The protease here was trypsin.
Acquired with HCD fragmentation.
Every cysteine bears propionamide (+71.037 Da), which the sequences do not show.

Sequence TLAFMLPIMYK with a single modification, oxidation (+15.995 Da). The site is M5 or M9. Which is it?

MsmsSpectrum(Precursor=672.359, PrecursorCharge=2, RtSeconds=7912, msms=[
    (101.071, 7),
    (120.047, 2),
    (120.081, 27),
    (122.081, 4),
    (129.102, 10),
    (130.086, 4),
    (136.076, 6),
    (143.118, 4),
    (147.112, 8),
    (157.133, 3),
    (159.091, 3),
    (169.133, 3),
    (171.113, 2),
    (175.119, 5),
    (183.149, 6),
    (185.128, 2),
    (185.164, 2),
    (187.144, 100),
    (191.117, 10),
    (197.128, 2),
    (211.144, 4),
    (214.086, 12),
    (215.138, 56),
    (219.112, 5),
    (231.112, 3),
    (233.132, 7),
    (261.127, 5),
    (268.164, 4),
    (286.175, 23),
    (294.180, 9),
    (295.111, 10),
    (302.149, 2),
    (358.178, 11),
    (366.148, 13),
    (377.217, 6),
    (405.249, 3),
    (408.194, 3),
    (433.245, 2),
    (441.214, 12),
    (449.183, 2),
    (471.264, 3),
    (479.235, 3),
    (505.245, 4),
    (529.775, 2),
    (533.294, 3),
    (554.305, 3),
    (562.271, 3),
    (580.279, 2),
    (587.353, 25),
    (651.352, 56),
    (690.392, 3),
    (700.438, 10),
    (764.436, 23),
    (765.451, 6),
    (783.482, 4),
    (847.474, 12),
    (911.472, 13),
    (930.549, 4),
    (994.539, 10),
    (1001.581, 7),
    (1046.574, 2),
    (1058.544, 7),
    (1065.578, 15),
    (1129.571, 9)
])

The site that agrees with y3 at 441.214, y5 at 651.352 and y6 at 764.436 is M5 and not M9. The modified residue is M5: TLAFM[Oxidation]LPIMYK.

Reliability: near certain, 99%
What each peak is: immonium F 120.081 | y1-H2O 129.102 | y1-NH3 130.086 | immonium Y 136.076 | y1 147.112 | internal-LA-CO 157.133 | internal-LP-CO 183.149 | internal-LA 185.128 | a2 187.144 | internal-AF-CO 191.117 | b2-H2O 197.128 | internal-LP 211.144 | b2 215.138 | internal-AF 219.112 | internal-M[Oxidation]L-CO 233.132 | internal-M[Oxidation]L 261.127 | b3-H2O 268.164 | b3 286.175 | internal-FM[Oxidation] 295.111 | internal-M[Oxidation]LP 358.178 | internal-AFM[Oxidation] 366.148 | a4 405.249 | internal-FM[Oxidation]L 408.194 | b4 433.245 | y3 441.214 | internal-M[Oxidation]LPI 471.264 | internal-LAFM[Oxidation] 479.235 | internal-FM[Oxidation]LP 505.245 | y8++ 529.775 | y4 554.305 | b5-H2O 562.271 | b5 580.279 | y5 651.352 | y6 764.436 | y7-CH4SO 847.474 | y7 911.472 | y8-CH4SO 994.539 | y8 1058.544 | y9-CH4SO 1065.578 | y9 1129.571